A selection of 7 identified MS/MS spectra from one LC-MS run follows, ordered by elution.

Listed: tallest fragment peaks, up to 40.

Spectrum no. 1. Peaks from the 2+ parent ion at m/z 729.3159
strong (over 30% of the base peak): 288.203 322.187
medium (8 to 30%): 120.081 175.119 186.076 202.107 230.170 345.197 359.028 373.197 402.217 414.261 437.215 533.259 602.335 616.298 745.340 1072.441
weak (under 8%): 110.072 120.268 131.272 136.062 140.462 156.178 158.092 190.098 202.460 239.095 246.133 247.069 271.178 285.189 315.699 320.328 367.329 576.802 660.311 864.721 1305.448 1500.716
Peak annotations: 175.119 -> y1 +R | 322.187 -> y2 +F | 437.215 -> y3 +D | 345.197 -> b1 +[TMT6plex]-N[Deamidated] | 402.217 -> b2 +G | 533.259 -> b3 +M | 158.092 -> y1-NH3 | 616.298 -> b4-CH4SO | 745.340 -> b5-CH4SO | 1072.441 -> b8-CH4SO | 120.081 -> Imm-F | 230.170 -> intact tag
Top hit: [TMT6plex]-N[Deamidated]GMM[Oxidation]EPDDFR - very likely, 90%; or [TMT6plex]-N[Deamidated]GMMEP[Oxidation]DDFR - long shot, 5%
Mods: a TMT 6/10/11-plex tag on the N-terminus, deamidation on N1 and oxidation on M4 | Taxon: Mus musculus

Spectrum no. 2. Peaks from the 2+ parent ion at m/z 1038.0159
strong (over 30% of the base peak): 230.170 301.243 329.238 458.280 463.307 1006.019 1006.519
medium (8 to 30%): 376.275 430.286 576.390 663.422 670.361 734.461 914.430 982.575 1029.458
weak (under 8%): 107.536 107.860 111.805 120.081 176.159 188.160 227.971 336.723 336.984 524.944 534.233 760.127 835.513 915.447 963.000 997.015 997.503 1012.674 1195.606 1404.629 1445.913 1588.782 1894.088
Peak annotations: 376.275 -> y1 +K[TMT6plex] | 463.307 -> y2 +S | 576.390 -> y3 +L | 663.422 -> y4 +S | 734.461 -> y5 +A | 835.513 -> y6 +T | 982.575 -> y7 +F | 329.238 -> b1 +[TMT6plex]-V | 458.280 -> b2 +E | 1195.606 -> y9-NH3 | 670.361 -> b4-CH4SO | 914.430 -> b6-CH4SO | 1029.458 -> b7-CH4SO | 301.243 -> a1 | 430.286 -> a2 | 1006.019 -> parent-CH4SO^2 | 120.081 -> Imm-F | 230.170 -> intact tag | 1006.519 -> parent-CH4SO^2 M+1
Top hit: [TMT6plex]-VEM[Oxidation]EEDDFTASLSK[TMT6plex] - near certain, 99%
Mods: a TMT 6/10/11-plex tag on the N-terminus, oxidation on M3 and a TMT 6/10/11-plex tag on K14 | Taxon: Mus musculus | Peptide ends: one end was not made by the enzyme

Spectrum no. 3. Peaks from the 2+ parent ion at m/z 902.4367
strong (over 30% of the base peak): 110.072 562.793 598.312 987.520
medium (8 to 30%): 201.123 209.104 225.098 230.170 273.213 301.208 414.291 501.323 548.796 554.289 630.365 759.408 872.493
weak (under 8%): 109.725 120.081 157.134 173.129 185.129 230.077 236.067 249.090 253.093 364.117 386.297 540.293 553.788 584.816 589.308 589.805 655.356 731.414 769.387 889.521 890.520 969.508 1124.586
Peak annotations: 301.208 -> b1 +[TMT6plex]-A | 414.291 -> b2 +I | 501.323 -> b3 +S | 630.365 -> b4 +E | 759.408 -> b5 +E | 872.493 -> b6 +L | 987.520 -> b7 +D | 1124.586 -> b8 +H | 562.793 -> b8^2 | 598.312 -> b9^2 +A | 769.387 -> b12^2 +LND | 249.090 -> y2-H2O | 364.117 -> y3-H2O | 969.508 -> b7-H2O | 553.788 -> b8-H2O^2 | 589.308 -> b9-H2O^2 | 273.213 -> a1 | 386.297 -> a2 | 731.414 -> a5 | 157.134 -> int. AL-CO | 173.129 -> int. IS-CO | 185.129 -> int. AL | 201.123 -> int. IS | 209.104 -> int. HA | 225.098 -> int. DH-CO | 230.077 -> int. ND | 253.093 -> int. DH | 110.072 -> Imm-H | 230.170 -> intact tag | 554.289 -> b8-H2O^2 M+1 | 589.805 -> b9-H2O^2 M+1
Top hit: [TMT6plex]-AISEELDHALNDM[Oxidation]T - near certain, 99%
Mods: a TMT 6/10/11-plex tag on the N-terminus and oxidation on M13 | Taxon: Mus musculus | Peptide ends: one end was not made by the enzyme

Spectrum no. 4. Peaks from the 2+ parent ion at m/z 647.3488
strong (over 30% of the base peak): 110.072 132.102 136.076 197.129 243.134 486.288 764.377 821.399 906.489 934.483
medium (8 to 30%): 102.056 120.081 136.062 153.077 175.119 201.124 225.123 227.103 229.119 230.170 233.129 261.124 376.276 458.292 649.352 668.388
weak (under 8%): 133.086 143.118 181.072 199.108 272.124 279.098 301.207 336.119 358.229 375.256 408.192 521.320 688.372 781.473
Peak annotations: 132.102 -> y1 +L | 301.207 -> b1 +[TMT6plex]-A | 358.229 -> b2 +G | 486.288 -> b3 +Q | 649.352 -> b4 +Y | 764.377 -> b5 +D | 821.399 -> b6 +G | 934.483 -> b7 +L | 243.134 -> y2-H2O | 458.292 -> a3 | 906.489 -> a7 | 201.124 -> int. VE-CO | 229.119 -> int. VE | 279.098 -> int. YD | 336.119 -> int. YDG | 102.056 -> Imm-E | 136.076 -> Imm-Y | 230.170 -> intact tag
Top hit: [TMT6plex]-AGQYDGLVEL - near certain, 99%
Mods: a TMT 6/10/11-plex tag on the N-terminus | Taxon: Mus musculus | Peptide ends: one end was not made by the enzyme

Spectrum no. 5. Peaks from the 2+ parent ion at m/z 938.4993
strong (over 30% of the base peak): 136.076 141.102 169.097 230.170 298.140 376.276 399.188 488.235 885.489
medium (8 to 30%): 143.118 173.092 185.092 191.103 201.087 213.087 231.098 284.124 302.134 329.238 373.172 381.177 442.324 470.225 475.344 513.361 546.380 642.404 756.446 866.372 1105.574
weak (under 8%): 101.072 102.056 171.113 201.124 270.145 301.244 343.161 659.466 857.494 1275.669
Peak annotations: 191.103 -> y2 +TA | 488.235 -> y5 +PAE | 329.238 -> b1 +[TMT6plex]-V | 442.324 -> b2 +L | 513.361 -> b3 +A | 642.404 -> b4 +E | 756.446 -> b5 +N | 885.489 -> b6 +E | 1105.574 -> b8 +YG | 1275.669 -> b10 +IG | 173.092 -> y2-H2O | 302.134 -> y3-H2O | 373.172 -> y4-H2O | 470.225 -> y5-H2O | 301.244 -> a1 | 857.494 -> a6 | 298.140 -> int. PAE | 399.188 -> int. PAET | 102.056 -> Imm-E | 136.076 -> Imm-Y | 230.170 -> intact tag
Top hit: [TMT6plex]-VLAENEYGIGLPAETA - near certain, 99%
Mods: a TMT 6/10/11-plex tag on the N-terminus | Taxon: Mus musculus | Peptide ends: one end was not made by the enzyme

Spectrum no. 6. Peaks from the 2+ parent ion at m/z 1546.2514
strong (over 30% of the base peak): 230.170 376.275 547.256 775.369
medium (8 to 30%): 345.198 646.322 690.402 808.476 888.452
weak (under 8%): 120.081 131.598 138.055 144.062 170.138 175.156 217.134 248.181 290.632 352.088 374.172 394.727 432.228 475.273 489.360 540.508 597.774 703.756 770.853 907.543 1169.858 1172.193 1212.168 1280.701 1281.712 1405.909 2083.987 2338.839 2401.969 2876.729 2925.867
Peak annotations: 376.275 -> y1 +K[TMT6plex] | 489.360 -> y2 +L | 808.476 -> y4 +TW[Dioxidation] | 907.543 -> y5 +V | 1280.701 -> y8 +PFE | 345.198 -> b1 +[TMT6plex]-D | 432.228 -> b2 +S | 547.256 -> b3 +D | 646.322 -> b4 +V | 775.369 -> b5 +E | 888.452 -> b6 +L | 690.402 -> y3-NH3 | 374.172 -> int. PFE | 120.081 -> Imm-F | 230.170 -> intact tag | 1281.712 -> y8 M+1
Top hit: [TMT6plex]-DSDVELEC[Carbamidomethyl]EVM[Oxidation]GTTPFEVTW[Dioxidation]LK[TMT6plex] - very likely, 90%
Mods: a TMT 6/10/11-plex tag on the N-terminus, carbamidomethylation on C8, oxidation on M11, dioxidation on W20 and a TMT 6/10/11-plex tag on K22 | Taxon: Mus musculus

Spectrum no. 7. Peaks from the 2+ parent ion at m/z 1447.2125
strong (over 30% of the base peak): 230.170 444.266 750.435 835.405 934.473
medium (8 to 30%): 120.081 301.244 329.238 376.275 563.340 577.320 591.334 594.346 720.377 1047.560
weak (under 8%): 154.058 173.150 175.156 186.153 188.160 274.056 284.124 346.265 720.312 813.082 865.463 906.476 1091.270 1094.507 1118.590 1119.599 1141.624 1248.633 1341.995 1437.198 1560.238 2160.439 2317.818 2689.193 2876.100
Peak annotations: 376.275 -> y1 +K[TMT6plex] | 594.346 -> y2 +W[Dioxidation] | 750.435 -> y4 +GV | 865.463 -> y5 +D | 329.238 -> b1 +[TMT6plex]-V | 444.266 -> b2 +D | 591.334 -> b3 +F | 720.377 -> b4 +E | 835.405 -> b5 +D | 934.473 -> b6 +V | 1047.560 -> b7 +I | 1118.590 -> b8 +A | 577.320 -> y2-NH3 | 301.244 -> a1 | 563.340 -> a3 | 906.476 -> a6 | 284.124 -> int. PEG | 120.081 -> Imm-F | 230.170 -> intact tag | 1119.599 -> b8 M+1
Top hit: [TMT6plex]-VDFEDVIAEPEGTYSFDGVW[Dioxidation]K[TMT6plex] - very likely, 90%
Mods: a TMT 6/10/11-plex tag on the N-terminus, dioxidation on W20 and a TMT 6/10/11-plex tag on K21

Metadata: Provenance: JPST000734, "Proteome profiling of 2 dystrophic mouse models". Sample organism: Mus musculus. Proteome profiling of tibialis anterior muscle from wild-type C57BL/6 mice and two dystrophin-deficient Duchenne muscular dystrophy models (mdx and mdx52) at three ages, with three mice per group. Each age was analysed as one TMT10 set containing all three genotypes, then fractionated by peptide isoelectric focusing. Recorded for this sample: strain: C57BL/6 background; material: tibialis anterior muscle; health: mixed: healthy and Duchenne muscular dystrophy models; multiplexed genotypes: wild type, mdx, mdx52 (3 mice each); fraction: IEF fraction 04. Protein digestion was performed with trypsin. For these measurements the instrument was Q Exactive and fragmentation was done by HCD.